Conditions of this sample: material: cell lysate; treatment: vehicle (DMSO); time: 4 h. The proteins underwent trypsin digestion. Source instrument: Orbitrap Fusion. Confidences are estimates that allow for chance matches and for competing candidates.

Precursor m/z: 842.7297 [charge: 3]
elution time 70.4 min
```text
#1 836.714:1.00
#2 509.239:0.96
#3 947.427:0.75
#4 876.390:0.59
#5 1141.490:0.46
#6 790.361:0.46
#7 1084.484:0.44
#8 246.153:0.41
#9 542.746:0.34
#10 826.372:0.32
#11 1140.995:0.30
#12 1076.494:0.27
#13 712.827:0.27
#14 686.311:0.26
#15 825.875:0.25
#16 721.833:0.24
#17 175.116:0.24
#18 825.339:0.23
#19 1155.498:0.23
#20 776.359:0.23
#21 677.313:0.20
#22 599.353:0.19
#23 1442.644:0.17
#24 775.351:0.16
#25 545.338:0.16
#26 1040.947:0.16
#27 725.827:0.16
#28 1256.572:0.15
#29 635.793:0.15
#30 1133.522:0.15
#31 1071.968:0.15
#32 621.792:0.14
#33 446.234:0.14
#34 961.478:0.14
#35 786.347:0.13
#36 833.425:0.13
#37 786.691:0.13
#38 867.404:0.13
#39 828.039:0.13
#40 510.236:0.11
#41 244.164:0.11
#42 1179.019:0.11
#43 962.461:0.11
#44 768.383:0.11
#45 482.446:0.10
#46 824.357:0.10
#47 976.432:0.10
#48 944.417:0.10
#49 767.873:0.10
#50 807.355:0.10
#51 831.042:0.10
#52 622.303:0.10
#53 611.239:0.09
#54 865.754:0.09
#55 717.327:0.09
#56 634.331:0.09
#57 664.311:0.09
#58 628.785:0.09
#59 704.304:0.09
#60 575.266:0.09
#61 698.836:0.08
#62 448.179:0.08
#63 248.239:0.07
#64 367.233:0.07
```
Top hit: SREFLWQEGHTAHATAEEAEAR (confidence 0.99)
Modified residues: none | Formula: C108H160N34O37 | Calculated mass: 2525.1684 Da | Share of listed intensity explained: 62% | Observed mass: 2525.167 Da
Assigned peaks:
```text
#1 836.714:1.00 = precursor-H2O^3+
#2 509.239:0.96 = n/a
#3 947.427:0.75 = y9
#4 876.390:0.59 = y8
#5 1141.490:0.46 = b20^2+ iso1
#6 790.361:0.46 = b13^2+
#7 1084.484:0.44 = y10
#8 246.153:0.41 = y2
#9 542.746:0.34 = y10^2+
#10 826.372:0.32 = b14^2+ iso1
#11 1140.995:0.30 = b20^2+
#12 1076.494:0.27 = b19^2+
#13 712.827:0.27 = b12-H2O^2+
#14 686.311:0.26 = b11^2+
#15 825.875:0.25 = b14^2+
#16 721.833:0.24 = b12^2+
#17 175.116:0.24 = y1
#18 825.339:0.23 = n/a
#19 1155.498:0.23 = n/a
#20 776.359:0.23 = n/a
#21 677.313:0.20 = b11-H2O^2+
#22 599.353:0.19 = n/a
#23 1442.644:0.17 = b12
#24 775.351:0.16 = y7
#25 545.338:0.16 = n/a
#26 1040.947:0.16 = n/a
#27 725.827:0.16 = y14^2+
#28 1256.572:0.15 = y12
#29 635.793:0.15 = b10^2+
#30 1133.522:0.15 = b9
#31 1071.968:0.15 = n/a
#32 621.792:0.14 = n/a
#33 446.234:0.14 = y4
#34 961.478:0.14 = n/a
#35 786.347:0.13 = n/a
#36 833.425:0.13 = n/a
#37 786.691:0.13 = n/a
#38 867.404:0.13 = b15-H2O^2+
#39 828.039:0.13 = n/a
#40 510.236:0.11 = n/a
#41 244.164:0.11 = n/a
#42 1179.019:0.11 = n/a
#43 962.461:0.11 = n/a
#44 768.383:0.11 = n/a
#45 482.446:0.10 = n/a
#46 824.357:0.10 = n/a
#47 976.432:0.10 = b17^2+
#48 944.417:0.10 = n/a
#49 767.873:0.10 = n/a
#50 807.355:0.10 = n/a
#51 831.042:0.10 = n/a
#52 622.303:0.10 = n/a
#53 611.239:0.09 = n/a
#54 865.754:0.09 = n/a
#55 717.327:0.09 = n/a
#56 634.331:0.09 = n/a
#57 664.311:0.09 = n/a
#58 628.785:0.09 = y12^2+
#59 704.304:0.09 = y6
#60 575.266:0.09 = y5
#61 698.836:0.08 = n/a
#62 448.179:0.08 = n/a
#63 248.239:0.07 = n/a
#64 367.233:0.07 = n/a
```